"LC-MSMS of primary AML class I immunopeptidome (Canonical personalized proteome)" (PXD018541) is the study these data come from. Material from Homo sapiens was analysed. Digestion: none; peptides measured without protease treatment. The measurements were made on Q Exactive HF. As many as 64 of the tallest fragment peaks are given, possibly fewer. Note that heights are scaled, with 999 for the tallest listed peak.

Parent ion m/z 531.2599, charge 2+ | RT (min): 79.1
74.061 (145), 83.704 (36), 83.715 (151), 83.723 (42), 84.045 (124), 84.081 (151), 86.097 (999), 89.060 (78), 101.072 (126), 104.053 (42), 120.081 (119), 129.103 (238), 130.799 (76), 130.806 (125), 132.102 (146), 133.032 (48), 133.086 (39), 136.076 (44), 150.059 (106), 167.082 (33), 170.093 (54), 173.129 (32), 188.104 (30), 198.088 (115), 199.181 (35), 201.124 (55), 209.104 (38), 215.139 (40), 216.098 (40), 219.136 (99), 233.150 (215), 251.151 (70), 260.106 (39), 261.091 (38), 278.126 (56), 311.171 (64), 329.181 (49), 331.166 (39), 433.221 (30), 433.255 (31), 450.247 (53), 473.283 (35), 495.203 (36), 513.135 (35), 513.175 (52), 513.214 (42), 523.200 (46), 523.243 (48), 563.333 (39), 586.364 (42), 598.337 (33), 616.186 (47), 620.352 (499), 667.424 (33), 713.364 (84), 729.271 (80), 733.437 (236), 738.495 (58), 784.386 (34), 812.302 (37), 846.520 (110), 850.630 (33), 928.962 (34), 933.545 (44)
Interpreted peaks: imm Q-NH3 = 84.045 | imm L/I = 86.097 | imm Q = 101.072 | imm M = 104.053 | imm F = 120.081 | y1 = 150.059 | b2 = 251.151 | y2-H2O = 260.106 | y2-NH3 = 261.091 | b4-H2O = 433.255 | b5 = 598.337 | b6 = 713.364
Proposed peptide: IHSLFDAQM 98%
Modifications: none
Monoisotopic mass: 1060.5012 Da
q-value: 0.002
From protein: Cullin-9 (CUL9, Q8IWT3)
Protein's organism: Homo sapiens